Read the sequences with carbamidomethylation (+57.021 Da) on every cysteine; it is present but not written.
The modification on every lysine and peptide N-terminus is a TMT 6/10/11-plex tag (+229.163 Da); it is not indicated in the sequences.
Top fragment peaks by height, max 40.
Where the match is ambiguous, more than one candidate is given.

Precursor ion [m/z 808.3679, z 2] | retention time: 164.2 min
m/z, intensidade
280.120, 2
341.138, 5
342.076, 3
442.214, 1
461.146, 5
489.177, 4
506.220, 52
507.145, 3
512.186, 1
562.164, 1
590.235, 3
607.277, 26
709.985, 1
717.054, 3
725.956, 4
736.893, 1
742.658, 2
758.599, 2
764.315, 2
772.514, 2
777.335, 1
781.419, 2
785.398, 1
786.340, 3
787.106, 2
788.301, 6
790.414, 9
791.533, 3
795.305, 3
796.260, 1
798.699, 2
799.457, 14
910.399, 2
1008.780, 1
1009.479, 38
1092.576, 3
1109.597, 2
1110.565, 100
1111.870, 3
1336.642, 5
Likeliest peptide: DYTGEDVTPENF, probability 0.70 or other, probability 0.30
Neutral mass: 1614.721 Da
Peak labels: 280.120 [y2], 506.220 [y4], 607.277 [y5], 910.399 [b6], 1009.479 [b7], 1336.642 [b10], 590.235 [y5-NH3], 777.335 [b5-H2O]

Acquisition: Biological source: Rattus norvegicus. Conditions of this sample: strain: Han Wistar (RjHan:WI); time: 12 weeks on diet; diet: CDAA and CSAA animals mixed in one TMT plex. The peptides come from proteins digested with trypsin. For these measurements the instrument was Orbitrap Fusion Lumos and fragmentation was done by CID.